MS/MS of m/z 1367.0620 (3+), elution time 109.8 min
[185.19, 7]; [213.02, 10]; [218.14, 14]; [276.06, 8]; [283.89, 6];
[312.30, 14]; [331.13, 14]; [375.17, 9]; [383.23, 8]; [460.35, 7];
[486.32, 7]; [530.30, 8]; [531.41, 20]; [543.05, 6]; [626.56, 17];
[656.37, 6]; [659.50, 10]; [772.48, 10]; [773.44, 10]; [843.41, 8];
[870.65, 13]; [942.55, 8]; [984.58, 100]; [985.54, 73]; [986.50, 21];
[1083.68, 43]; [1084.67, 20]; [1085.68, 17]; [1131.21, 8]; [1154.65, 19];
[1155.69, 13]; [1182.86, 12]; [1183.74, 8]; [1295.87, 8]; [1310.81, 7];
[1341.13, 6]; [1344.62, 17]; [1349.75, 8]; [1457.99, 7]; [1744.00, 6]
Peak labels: 984.58: y9 | 985.54: y9 13C | 1083.68: y10 | 1084.67: y10 13C | 531.41: y5 | 1154.65: b11 | 626.56: b12 2+ | 312.30: b3 | 331.13: y3 | 218.14: y2 | 1155.69: b11 13C | 1182.86: y11 | 213.02: b2 | 772.48: y7 | 659.50: y6 | 383.23: b4 | 1183.74: y11 13C | 843.41: y15 2+ | 460.35: y4 | 185.19: a2 | 1310.81: y12 | 1457.99: y13 | 656.37: y12 2+
Best candidate: VIVAVNKDEDAPIFQVADYGLVGDLFQVVPDLQAEIAK, 90%
Calculated monoisotopic mass: 4098.1565 Da
Intensity explained: 73%
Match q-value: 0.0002
Precursor neutral mass: 4098.164 Da
Order taken from the database: V1-I2, V5-A11, I13-G23, D24-L25, P30-D31, A37-K38

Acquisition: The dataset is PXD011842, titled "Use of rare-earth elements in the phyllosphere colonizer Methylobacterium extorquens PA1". Sample source (organism): Methylorubrum extorquens PA1. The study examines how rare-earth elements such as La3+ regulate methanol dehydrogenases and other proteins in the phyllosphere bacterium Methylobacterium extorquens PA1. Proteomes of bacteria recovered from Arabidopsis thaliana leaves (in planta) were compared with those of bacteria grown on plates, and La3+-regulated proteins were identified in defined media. Experimental condition: strain: PA1; material: bacterial cells. Enzyme used for proteolysis: trypsin. How were the spectra acquired? On Orbitrap Fusion, using HCD. Fragments were measured at unit resolution, so match them within 0.5 m/z.